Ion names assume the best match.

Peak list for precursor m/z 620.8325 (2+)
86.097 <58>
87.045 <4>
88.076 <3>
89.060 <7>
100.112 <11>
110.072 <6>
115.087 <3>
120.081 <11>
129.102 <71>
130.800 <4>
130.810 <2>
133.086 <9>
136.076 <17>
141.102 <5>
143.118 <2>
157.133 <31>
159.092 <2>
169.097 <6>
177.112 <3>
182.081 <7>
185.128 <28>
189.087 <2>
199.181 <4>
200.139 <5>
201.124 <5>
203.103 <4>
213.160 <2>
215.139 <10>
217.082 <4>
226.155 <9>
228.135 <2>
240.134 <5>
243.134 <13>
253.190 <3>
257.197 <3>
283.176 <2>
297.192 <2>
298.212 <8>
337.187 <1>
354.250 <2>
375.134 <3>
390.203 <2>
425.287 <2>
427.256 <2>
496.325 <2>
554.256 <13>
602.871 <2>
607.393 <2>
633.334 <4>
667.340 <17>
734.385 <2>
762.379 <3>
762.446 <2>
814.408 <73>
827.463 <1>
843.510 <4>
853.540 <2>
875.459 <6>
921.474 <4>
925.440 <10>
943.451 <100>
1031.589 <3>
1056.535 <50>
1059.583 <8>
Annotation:
- y1 +Y, 182.081
- y4 +RSE, 554.256
- y5 +I, 667.340
- y6 +F, 814.408
- y7 +E, 943.451
- y8 +I, 1056.535
- b2 +AL, 185.128
- b3 +I, 298.212
- b4 +E, 427.256
- b7 +FIR, 843.510
- b9 +SE, 1059.583
- y7-18, 925.440
- a2, 157.133
- a9, 1031.589
- int(SE-28), 189.087
- int(IE-28), 215.139
- int(SE), 217.082
- int(IE), 243.134
- int(IEF), 390.203
- imm L/I, 86.097
- imm F, 120.081
- imm Y, 136.076
Top candidate: ALIEFIRSEY (high, 99%)
Chemical formula: C58H89N13O17
Calculated monoisotopic mass: 1239.6499 Da
Explained intensity: 69%
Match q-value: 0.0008
Measured neutral mass: 1239.650 Da

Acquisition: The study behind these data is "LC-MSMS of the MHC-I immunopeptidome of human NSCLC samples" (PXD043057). Sample source (organism): Homo sapiens. Recorded for this sample: material: lung tumor tissue; clinical group: non-small cell lung carcinoma; extract: MHC class I immunoprecipitation (W6/32), eluted peptides. Was there a digestion step? No, the peptides were measured without protease treatment. The experiment used orbitrap as its mass spectrometer.